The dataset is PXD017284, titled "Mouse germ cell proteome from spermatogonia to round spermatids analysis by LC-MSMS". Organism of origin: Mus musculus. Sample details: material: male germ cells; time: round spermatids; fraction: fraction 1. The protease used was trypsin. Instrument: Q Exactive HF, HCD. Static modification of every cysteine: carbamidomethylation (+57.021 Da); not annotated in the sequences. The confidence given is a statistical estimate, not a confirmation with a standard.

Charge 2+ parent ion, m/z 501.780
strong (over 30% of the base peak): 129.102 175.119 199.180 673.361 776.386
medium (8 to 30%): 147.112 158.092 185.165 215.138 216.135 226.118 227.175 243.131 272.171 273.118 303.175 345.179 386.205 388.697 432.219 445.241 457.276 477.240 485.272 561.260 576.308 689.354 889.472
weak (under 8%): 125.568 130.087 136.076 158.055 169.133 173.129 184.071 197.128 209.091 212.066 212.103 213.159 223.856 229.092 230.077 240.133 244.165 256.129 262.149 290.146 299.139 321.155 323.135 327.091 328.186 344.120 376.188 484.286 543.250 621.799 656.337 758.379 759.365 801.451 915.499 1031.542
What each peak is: 175.119 y(1) +R | 303.175 y(2) +Q | 432.219 y(3) +E | 561.260 y(4) +E | 689.354 y(5) +K | 345.179 y(5)(2+) | 776.386 y(6) +S | 388.697 y(6)(2+) | 889.472 y(7) +L | 445.241 y(7)(2+) | 227.175 b(2) +IL | 158.092 y(1)-17 | 543.250 y(4)-18 | 758.379 y(6)-18 | 759.365 y(6)-17 | 199.180 a(2) | 216.135 int(SK)
Matches:
* ILSKEEQR (0.99)
Molecular formula: C42H75N13O15
Protein match: Mitochondrial inner membrane m-AAA protease component paraplegin (Spg7, Q3ULF4)
Position in protein: 562-569
Organism: Mus musculus
Residues the ladder does not order: none